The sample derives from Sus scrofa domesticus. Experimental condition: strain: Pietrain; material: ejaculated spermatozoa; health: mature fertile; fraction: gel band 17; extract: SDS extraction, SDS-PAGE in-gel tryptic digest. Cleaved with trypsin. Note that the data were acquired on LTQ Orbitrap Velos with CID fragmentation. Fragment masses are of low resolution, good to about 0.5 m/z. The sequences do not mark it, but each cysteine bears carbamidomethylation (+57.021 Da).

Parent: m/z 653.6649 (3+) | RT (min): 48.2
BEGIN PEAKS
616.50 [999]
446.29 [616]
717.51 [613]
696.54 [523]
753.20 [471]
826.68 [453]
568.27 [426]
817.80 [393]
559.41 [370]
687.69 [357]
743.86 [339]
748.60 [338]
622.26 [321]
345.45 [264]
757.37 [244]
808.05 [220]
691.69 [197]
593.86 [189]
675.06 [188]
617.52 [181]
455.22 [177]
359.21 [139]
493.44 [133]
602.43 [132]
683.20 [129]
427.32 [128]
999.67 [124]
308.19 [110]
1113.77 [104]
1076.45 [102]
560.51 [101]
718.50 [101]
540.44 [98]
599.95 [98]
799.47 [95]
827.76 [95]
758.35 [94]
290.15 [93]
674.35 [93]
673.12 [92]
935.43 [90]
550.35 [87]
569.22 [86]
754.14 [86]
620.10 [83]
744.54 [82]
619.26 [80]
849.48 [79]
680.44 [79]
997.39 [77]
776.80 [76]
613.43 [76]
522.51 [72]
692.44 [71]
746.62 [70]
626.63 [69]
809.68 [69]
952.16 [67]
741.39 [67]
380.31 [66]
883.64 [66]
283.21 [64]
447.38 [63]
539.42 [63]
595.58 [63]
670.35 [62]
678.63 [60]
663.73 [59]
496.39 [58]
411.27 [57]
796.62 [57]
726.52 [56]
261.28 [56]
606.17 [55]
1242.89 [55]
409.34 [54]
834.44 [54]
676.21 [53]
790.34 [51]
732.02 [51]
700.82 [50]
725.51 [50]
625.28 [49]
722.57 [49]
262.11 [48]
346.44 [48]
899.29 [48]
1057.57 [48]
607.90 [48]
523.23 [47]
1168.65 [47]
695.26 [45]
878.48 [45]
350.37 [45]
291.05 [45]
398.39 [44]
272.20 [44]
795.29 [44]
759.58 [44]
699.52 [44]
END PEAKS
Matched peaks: 446.29 (y4), 559.41 (y5 +I), 616.50 (y6 +G), 717.51 (y7 +T), 602.43 (y11++), 696.54 (y13++ +TS), 753.20 (y14++ +I), 826.68 (y15++ +F), 308.19 (b3 +GSY), 455.22 (b4 +F), 568.27 (b5 +I), 999.67 (b9), 622.26 (b11++ +NE), 700.82 (b13++ +TG), 757.37 (b14++ +I), 808.05 (b15++ +T), 699.52 (y7-H2O), 1057.57 (y10-H2O), 290.15 (b3-H2O), 550.35 (b5-H2O), 748.60 (b14-H2O++), 447.38 (y4 13C), 560.51 (y5 13C), 569.22 (b5 13C), 617.52 (y6 13C), 718.50 (y7 13C)
Potential peptides:
- GSYFITSKDNETGITGIR	very strong
Formula: C85H135N23O30; Monoisotopic mass: 1957.9745 Da; Explained intensity: 52%; Bond coverage: 10 of 17; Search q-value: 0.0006